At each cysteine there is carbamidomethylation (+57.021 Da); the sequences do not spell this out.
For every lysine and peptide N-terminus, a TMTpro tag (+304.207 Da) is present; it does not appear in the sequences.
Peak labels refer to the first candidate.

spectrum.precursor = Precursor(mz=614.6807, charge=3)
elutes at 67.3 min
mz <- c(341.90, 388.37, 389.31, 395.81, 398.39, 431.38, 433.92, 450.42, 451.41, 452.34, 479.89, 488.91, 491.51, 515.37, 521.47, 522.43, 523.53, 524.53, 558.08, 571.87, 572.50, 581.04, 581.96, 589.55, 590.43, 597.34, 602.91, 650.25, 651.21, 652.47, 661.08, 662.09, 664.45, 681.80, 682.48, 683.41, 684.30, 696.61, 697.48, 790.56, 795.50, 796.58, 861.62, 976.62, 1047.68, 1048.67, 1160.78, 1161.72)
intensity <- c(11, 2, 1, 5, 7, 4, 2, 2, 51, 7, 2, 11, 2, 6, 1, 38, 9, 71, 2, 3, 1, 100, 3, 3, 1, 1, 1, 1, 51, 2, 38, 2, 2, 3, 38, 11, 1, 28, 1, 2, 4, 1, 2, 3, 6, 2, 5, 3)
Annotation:
| m/z | ion |
|---|---|
| 341.90 | y3²⁺ |
| 398.39 | y4²⁺ |
| 431.38 | b6²⁺ |
| 451.41 | y1 |
| 452.34 | y1 iso1 |
| 488.91 | b7²⁺ |
| 515.37 | b8-H2O²⁺ |
| 522.43 | y2 |
| 523.53 | y2 iso1 |
| 524.53 | b8²⁺ |
| 571.87 | b9-H2O²⁺ |
| 581.04 | b9²⁺ |
| 661.08 | b10²⁺ |
| 664.45 | y3-H2O |
| 682.48 | y3 |
| 696.61 | b11²⁺ |
| 790.56 | b5 |
| 795.50 | y4 |
| 796.58 | y4 iso1 |
| 861.62 | b6 |
| 976.62 | b7 |
| 1047.68 | b8 |
| 1048.67 | b8 iso1 |
| 1160.78 | b9 |
| 1161.72 | b9 iso1 |
Best hit: ATLAEADAICAK
Chance of being right: 70%
Other contenders: ATLAEADALCAK (confidence 30%)
These differ only by I and L, which have the same mass.
Precursor neutral mass: 1841.020 Da

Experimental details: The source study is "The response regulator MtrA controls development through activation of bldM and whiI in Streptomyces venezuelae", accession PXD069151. The specimen is from Streptomyces venezuelae. The study asks how the response regulator MtrA controls development in Streptomyces venezuelae, whose deletion mutant is bald on R2YE but sporulates on MYM agar. Wild-type and mtrA deletion strains were grown on MYM or R2YE (without glucose) agar and compared by TMT-multiplexed proteomics. Sample conditions: strain: NRRL B-65442; material: mycelium from agar colonies; time: 5 days; mixed channels: wild type and mtrA deletion, each on MYM agar and R2YE agar; genome: NZ_CP018074.1. Protein digestion was performed with trypsin. Peptides were fragmented with CID and the spectra were recorded on Orbitrap Eclipse. Fragment masses are of low resolution, good to about 0.5 m/z.